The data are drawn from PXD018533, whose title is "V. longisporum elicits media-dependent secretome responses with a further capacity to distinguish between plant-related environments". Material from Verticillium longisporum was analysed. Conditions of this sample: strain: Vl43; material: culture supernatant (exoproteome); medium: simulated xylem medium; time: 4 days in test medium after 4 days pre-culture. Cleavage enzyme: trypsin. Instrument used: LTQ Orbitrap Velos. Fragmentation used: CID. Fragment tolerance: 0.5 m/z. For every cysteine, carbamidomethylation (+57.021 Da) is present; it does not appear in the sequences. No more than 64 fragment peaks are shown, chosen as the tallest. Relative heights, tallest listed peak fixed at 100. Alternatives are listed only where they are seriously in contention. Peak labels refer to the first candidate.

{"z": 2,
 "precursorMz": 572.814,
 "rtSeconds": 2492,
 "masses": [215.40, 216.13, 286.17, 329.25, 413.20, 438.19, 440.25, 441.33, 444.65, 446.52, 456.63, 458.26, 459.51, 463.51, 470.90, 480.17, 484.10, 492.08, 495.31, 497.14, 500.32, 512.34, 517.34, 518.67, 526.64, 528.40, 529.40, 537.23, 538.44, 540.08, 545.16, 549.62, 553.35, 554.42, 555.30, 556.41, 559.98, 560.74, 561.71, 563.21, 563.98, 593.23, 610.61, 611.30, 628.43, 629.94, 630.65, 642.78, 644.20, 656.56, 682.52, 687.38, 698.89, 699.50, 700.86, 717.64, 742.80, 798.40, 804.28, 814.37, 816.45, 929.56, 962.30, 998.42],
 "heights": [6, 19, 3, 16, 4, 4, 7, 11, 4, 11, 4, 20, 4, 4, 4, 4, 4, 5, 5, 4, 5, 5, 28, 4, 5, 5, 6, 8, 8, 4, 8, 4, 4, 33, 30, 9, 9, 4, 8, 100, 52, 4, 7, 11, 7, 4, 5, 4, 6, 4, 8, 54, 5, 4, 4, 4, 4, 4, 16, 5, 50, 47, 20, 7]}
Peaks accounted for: 216.13 b2, 329.25 b3, 440.25 b4-H2O, 441.33 b4-NH3, 458.26 b4, 500.32 y5-NH3, 517.34 y5, 611.30 b6-NH3, 628.43 b6, 687.38 y7, 699.50 b7, 798.40 y8-H2O, 814.37 b8, 816.45 y8, 929.56 y9
Putative IDs:
1. TNIQ[Deamidated]GIADALK | confident
PTMs: deamidation on Q4
Observed mass: 1143.613 Da